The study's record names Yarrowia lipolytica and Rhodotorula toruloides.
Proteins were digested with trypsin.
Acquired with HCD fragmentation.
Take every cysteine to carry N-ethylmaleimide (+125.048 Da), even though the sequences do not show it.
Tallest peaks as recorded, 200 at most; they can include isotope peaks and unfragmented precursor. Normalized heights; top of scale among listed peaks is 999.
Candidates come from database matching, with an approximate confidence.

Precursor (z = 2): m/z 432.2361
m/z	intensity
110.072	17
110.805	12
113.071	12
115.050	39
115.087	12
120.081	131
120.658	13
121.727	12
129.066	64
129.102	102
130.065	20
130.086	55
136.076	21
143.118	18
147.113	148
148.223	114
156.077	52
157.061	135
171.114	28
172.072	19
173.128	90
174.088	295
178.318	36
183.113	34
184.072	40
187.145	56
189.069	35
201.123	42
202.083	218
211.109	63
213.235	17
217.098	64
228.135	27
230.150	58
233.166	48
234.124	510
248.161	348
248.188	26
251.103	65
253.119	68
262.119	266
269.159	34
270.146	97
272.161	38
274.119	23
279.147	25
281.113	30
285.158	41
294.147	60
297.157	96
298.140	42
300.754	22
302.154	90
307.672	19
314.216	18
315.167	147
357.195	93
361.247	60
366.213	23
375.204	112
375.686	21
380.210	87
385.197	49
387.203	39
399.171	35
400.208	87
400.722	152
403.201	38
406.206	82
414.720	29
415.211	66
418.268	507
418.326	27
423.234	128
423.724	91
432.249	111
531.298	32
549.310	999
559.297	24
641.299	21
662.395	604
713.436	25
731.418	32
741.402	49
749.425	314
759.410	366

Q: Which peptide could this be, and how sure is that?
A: NSLMGLTK (firm)

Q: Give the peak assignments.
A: y1 at 147.11, y2 at 248.16, y3 at 361.25, y4 at 418.27, y5 at 549.31, y6 at 662.40, y7 at 749.43, b2 at 202.08, b3 at 315.17, y1-H2O at 129.10, y1-NH3 at 130.09, y2-H2O at 230.15, y4-NH3++ at 201.12, y5-H2O at 531.30, y7-H2O at 731.42, y7-H2O++ at 366.21, b2-H2O at 184.07, b3-H2O at 297.16, b3-NH3 at 298.14, a2 at 174.09, precursor-H2O++ at 423.23, precursor-NH3++ at 423.72, int. GL-CO at 143.12, int. GL at 171.11, int. MG at 189.07, int. GLT at 272.16, int. LMG at 302.15, int. MGLT at 403.20

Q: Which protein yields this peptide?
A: Uncharacterized protein (FGENESH: predicted gene_6.70, A0A0K3CFG6, Rhodotorula toruloides), residues 748 to 755; number of other genes with the same peptide: 3.

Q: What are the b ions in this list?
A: b2 and b3.